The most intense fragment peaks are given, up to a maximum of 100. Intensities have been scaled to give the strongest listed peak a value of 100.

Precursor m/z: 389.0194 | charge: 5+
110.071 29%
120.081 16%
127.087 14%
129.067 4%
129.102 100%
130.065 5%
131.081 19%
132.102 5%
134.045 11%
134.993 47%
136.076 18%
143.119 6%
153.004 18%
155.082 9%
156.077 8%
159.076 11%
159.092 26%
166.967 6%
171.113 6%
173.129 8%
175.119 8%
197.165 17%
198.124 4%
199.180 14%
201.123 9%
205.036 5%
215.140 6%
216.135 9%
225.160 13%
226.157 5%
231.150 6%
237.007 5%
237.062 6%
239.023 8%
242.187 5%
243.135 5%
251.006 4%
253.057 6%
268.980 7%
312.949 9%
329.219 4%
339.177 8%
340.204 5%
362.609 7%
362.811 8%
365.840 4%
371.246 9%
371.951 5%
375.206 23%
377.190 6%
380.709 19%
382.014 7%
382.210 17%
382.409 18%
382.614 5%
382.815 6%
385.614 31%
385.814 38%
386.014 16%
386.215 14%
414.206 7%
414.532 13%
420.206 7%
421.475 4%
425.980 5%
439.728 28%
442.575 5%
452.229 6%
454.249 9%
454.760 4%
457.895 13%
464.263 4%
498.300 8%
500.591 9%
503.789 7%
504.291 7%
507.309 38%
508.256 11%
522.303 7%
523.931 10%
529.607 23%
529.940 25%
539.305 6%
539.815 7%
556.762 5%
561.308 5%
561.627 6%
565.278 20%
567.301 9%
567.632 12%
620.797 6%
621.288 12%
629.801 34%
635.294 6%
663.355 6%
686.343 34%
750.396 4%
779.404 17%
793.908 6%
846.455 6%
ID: KIISKIENHEGVRRFD, secure
Calculated mass: 1940.0592 Da; Mass error: +0.7 ppm; Explained intensity: 39%; Cleavages seen: 10 of 15; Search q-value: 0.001; Protein match: Pyruvate kinase PKM (PKM, P14618); Protein's organism: Homo sapiens; Neutral mass: 1940.061 Da
Fragment matches: 134.05 y1 +D, 375.21 y6^2, 439.73 y7^2 +E, 508.26 y8^2 +H, 339.18 y8^3, 565.28 y9^2 +N, 377.19 y9^3, 629.80 y10^2 +E, 420.21 y10^3, 686.34 y11^2 +I, 457.90 y11^3, 750.40 y12^2 +K, 500.59 y12^3, 793.91 y13^2 +S, 529.61 y13^3, 567.30 y14^3 +I, 242.19 b2 +KI, 556.76 y9-NH3^2, 620.80 y10-H2O^2, 621.29 y10-NH3^2, 225.16 b2-NH3, 385.61 prec-NH3^5, 329.22 int(ISK), 110.07 H immonium, 120.08 F immonium, 385.81 prec-NH3^5 isotope, 386.01 prec-NH3^5 2nd isotope, 386.22 prec-NH3^5 3rd isotope, 529.94 y13^3 isotope, 567.63 y14^3 isotope

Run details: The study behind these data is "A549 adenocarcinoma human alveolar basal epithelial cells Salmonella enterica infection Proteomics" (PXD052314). Species in the dataset: Escherichia coli and Homo sapiens. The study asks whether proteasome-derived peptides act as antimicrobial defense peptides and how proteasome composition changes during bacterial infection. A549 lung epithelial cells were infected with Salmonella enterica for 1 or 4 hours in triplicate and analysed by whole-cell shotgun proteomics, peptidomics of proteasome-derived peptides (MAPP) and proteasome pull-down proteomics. Experimental condition: strain: A549; material: cells. The experiment did not involve protease digestion of the sample. The mass spectrometer used was Orbitrap Exploris 480, with HCD as the fragmentation method.